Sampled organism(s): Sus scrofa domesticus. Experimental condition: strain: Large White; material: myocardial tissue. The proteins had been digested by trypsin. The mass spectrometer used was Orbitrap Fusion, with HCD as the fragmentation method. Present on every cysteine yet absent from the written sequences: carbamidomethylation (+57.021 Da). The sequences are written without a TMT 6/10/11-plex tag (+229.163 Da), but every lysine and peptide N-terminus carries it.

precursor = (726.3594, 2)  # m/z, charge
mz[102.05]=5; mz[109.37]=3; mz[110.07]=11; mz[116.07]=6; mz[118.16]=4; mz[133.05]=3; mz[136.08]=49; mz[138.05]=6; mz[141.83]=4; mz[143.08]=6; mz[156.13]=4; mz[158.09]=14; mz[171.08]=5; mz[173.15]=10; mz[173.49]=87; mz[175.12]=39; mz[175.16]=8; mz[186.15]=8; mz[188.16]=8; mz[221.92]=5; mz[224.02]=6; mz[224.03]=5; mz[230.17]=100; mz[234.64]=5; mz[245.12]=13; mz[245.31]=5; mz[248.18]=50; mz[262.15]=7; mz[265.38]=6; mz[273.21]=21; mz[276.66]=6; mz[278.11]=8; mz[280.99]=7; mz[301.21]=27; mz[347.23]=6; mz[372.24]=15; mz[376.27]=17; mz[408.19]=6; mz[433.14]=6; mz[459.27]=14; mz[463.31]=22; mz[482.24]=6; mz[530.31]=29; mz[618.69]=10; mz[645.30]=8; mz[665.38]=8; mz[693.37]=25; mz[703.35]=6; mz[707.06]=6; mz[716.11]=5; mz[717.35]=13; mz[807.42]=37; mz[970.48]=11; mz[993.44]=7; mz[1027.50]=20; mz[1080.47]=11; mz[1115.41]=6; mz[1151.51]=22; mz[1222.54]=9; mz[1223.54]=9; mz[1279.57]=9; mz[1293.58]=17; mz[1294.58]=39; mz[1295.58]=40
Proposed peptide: AASAYNYGYSR - firm
PTMs: only the fixed ones | Molecular formula: C62[13C]4H95N16[15N]O20 | Precursor error: -0.1 ppm | Intensity explained: 51% | Bonds covered: 10 of 10 | Residues whose order the peaks leave open: none
Identified fragments:
- 175.12: y1+
- 262.15: y2+
- 482.24: y4+
- 645.30: y5+
- 993.44: y8+
- 1080.47: y9+
- 1151.51: y10+
- 301.21: b1+
- 372.24: b2+
- 459.27: b3+
- 530.31: b4+
- 693.37: b5+
- 807.42: b6+
- 970.48: b7+
- 1027.50: b8+
- 158.09: y1-NH3+
- 245.12: y2-NH3+
- 408.19: y3-NH3+
- 273.21: a1+
- 665.38: a5+
- 717.35: parent-H2O++
- 136.08: imm. Y
- 230.17: whole tag